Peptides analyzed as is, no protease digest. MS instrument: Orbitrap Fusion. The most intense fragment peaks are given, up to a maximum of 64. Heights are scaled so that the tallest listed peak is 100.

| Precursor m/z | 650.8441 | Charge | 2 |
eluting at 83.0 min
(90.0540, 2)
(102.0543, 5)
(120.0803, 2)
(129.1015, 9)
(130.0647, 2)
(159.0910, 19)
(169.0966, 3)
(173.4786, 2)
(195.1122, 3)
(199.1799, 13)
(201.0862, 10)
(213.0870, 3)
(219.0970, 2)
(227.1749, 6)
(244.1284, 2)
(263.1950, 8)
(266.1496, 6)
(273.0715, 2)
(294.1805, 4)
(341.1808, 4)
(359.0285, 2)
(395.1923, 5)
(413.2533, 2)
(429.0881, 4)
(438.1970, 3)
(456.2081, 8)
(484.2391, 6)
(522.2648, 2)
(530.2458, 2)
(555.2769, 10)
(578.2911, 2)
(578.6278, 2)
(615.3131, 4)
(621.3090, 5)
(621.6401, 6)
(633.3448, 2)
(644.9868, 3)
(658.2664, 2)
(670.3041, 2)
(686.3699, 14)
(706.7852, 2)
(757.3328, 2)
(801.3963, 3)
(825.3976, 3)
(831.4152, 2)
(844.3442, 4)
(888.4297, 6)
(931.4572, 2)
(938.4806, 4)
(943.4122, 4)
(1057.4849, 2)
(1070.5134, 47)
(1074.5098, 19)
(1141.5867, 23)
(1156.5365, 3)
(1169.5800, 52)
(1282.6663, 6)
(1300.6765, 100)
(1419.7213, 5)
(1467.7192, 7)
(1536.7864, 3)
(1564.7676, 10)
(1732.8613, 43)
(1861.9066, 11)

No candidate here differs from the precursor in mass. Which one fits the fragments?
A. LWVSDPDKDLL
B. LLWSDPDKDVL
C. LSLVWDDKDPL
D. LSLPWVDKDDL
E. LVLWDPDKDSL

The answer is B. Count of matched b and y ions: 1 for A, 9 for B, 1 for C, 1 for D and 2 for E.

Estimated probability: 0.99
Identified fragments: 686.3699 = y6, 801.3963 = y7, 888.4297 = y8, 1074.5098 = y9, 227.1749 = b2, 413.2533 = b3, 615.3131 = b5, 1070.5134 = b9, 1169.5800 = b10, 1057.4849 = y9-NH3, 199.1799 = a2, 1141.5867 = a10, 1300.6765 = p, 341.1808 = internal PDK, 456.2081 = internal DPDK, 555.2769 = internal PDKDV, 159.0910 = Imm-W